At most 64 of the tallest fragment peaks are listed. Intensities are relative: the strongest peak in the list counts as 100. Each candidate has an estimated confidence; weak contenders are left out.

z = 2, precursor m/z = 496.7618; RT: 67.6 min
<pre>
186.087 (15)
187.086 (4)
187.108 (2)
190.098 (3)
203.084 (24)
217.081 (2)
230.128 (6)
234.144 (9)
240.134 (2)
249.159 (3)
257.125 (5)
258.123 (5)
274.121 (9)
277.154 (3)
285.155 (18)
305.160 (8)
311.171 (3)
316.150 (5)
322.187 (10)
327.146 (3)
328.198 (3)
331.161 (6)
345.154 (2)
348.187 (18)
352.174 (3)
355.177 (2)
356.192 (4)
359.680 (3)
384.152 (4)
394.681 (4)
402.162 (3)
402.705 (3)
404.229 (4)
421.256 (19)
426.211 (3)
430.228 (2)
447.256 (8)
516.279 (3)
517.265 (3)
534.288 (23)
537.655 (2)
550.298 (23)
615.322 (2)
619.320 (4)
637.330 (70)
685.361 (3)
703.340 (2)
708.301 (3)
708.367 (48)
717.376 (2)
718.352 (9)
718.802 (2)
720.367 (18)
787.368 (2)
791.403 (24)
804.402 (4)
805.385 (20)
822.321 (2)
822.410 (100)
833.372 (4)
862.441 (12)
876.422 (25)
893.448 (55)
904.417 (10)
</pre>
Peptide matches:
1) VANASEVFR: firm
Calculated mass: 991.5087 Da
Error: +0.4 ppm
Cleavages seen: 7 of 8
Organism: Chlorobaculum tepidum
Neutral mass: 991.509 Da
Order not fixed by the main ion series: F8-R9
Peak identities: 322.187 -> y2; 421.256 -> y3; 550.298 -> y4; 637.330 -> y5; 708.367 -> y6; 822.410 -> y7; 893.448 -> y8; 285.155 -> b3; 356.192 -> b4; 305.160 -> y2-NH3; 404.229 -> y3-NH3; 619.320 -> y5-H2O; 804.402 -> y7-H2O; 805.385 -> y7-NH3; 402.705 -> y7-H2O²⁺; 876.422 -> y8-NH3; 328.198 -> a4; 186.087 -> int(AN); 217.081 -> int(SE); 257.125 -> int(ANA); 316.150 -> int(SEV); 402.162 -> int(NASE)
Probable co-eluting peptide: MAAWSVNSK (2+, m/z 497.24): 203.084 -> b2; 234.144 -> y2; 274.121 -> b3; 348.187 -> y3; 447.256 -> y4; 534.288 -> y5; 720.367 -> y6; 791.403 -> y7; 862.441 -> y8

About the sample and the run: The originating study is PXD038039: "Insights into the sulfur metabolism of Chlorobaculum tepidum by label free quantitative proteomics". The biological material was derived from Chlorobaculum tepidum TLS. Sample details: material: whole cell lysate; time: 40 hours post incubation. Protein cleavage by trypsin. Peptide fragmentation: HCD.